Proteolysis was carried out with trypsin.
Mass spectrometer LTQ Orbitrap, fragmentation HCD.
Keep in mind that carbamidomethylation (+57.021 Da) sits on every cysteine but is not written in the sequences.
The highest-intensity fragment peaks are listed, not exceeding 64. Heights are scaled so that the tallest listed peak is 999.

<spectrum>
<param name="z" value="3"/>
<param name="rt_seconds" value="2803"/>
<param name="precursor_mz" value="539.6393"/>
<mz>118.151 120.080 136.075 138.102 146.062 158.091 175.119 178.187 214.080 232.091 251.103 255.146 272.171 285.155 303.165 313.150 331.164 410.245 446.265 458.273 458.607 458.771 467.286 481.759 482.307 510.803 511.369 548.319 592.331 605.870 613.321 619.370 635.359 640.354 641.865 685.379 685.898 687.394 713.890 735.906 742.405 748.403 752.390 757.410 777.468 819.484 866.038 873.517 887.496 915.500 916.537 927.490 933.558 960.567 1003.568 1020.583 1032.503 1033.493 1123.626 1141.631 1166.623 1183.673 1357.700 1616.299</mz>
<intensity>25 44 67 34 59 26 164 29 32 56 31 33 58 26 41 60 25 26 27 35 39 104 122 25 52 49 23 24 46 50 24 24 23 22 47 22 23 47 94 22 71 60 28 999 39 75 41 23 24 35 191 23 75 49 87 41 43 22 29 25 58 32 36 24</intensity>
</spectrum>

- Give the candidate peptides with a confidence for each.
  [+32.0564]-ASGSVYSPPTRPLPR
Probability: 0.90
Also possible: none in contention

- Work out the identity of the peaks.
  757.41 -> y(14) 2+; 916.54 -> y(8)-NH3; 175.12 -> y(1); 467.29 -> y(8) 2+; 458.77 -> y(8)-NH3 2+; 713.89 -> y(13) 2+; 1003.57 -> y(9)-NH3; 933.56 -> y(8); 819.48 -> y(7)-NH3; 136.08 -> immonium Y; 748.40 -> y(14)-H2O 2+; 272.17 -> y(2); 1166.62 -> y(10)-NH3; 232.09 -> internal SGS; 482.31 -> y(4); 510.80 -> y(9) 2+; 641.87 -> y(11) 2+; 592.33 -> y(10) 2+; 1020.58 -> y(9); 458.27 -> y(8)-H2O 2+; 255.15 -> y(2)-NH3; 1183.67 -> y(10); 214.08 -> internal SGS-H2O; 251.10 -> internal YS; 410.25 -> y(7)-NH3 2+; 158.09 -> y(1)-NH3; 685.38 -> y(12) 2+